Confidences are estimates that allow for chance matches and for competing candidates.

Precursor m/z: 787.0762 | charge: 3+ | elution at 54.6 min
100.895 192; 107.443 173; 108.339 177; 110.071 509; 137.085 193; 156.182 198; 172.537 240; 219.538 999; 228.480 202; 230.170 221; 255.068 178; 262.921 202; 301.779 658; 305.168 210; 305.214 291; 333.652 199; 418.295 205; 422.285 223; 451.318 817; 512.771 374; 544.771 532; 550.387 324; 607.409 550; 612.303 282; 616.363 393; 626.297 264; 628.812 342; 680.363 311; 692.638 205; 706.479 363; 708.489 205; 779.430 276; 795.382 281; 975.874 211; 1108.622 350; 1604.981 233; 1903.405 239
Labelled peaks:
m/z 451.318: y1
m/z 550.387: y2
m/z 607.409: y3
m/z 706.479: y4
m/z 1108.622: y8
m/z 418.295: b1
m/z 680.363: b3
m/z 779.430: b4
m/z 544.771: b7++
m/z 626.297: b8++
m/z 616.363: b3-CH4SO
m/z 110.071: immonium H
m/z 305.214: cleaved tag
Assignment: (+304.21)-LM(+15.99)DVHGDYSAEDVGVK(+304.21)
Conf.: very high, 99%
Modifications: a TMTpro tag on the N-terminus, oxidation on M2 and a TMTpro tag on K16
Precursor mass error: +1.9 ppm
Neutral mass: 2358.207 Da
Residues whose order the peaks leave open: M2-D3, H5-D7, S9-D12

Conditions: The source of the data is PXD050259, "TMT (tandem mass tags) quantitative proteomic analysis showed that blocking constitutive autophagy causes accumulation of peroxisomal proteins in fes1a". Species: Arabidopsis thaliana. The sample: material: seedlings; medium: MS solid medium. Digestion enzyme: trypsin. Run on Q Exactive HF, fragmented with HCD.